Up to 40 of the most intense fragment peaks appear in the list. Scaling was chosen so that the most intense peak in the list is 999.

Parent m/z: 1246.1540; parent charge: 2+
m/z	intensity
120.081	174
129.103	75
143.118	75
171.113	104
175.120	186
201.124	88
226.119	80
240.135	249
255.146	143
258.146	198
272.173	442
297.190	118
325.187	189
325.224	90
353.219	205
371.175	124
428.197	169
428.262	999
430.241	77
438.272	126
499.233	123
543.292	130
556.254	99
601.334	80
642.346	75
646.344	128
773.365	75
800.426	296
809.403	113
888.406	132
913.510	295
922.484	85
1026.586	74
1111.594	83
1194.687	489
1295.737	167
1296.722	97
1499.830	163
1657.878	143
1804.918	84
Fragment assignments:
- y(1), 175.120
- y(2), 272.173
- y(4), 428.262
- y(5), 543.292
- y(6), 642.346
- y(8), 800.426
- y(9), 913.510
- y(10), 1026.586
- y(12), 1194.687
- y(13), 1295.737
- y(15), 1499.830
- y(17), 1657.878
- b(2), 171.113
- b(3), 258.146
- y(2)-NH3, 255.146
- b(3)-H2O, 240.135
- b(4)-H2O, 353.219
- a(2), 143.118
- int. LS, 201.124
- imm. F, 120.081
Match: GLSLMGGAFGTGFTPAILGTVDGVPR (prob. 99%)
Calculated monoisotopic mass: 2490.2941 Da | Precursor mass error: -0.3 ppm | Bonds covered: 14 of 25 | Protein: Uridine nucleosidase Urh1 (NCU02055, Q7SDE3) | Protein positions: 157-182 | Taxon: Neurospora crassa | Precursor neutral mass: 2490.293 Da

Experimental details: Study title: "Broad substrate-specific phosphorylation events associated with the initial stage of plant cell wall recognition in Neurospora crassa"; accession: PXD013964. The origin of the sample is Neurospora crassa. Sample conditions: strain: FGSC 2489; genotype: wild type; medium: Vogel's salts, pre-grown on 2% sucrose; treatment: cellobiose; dose: 0.5%; time: 2 minute. The digesting enzyme was trypsin. Instrument used: Q Exactive.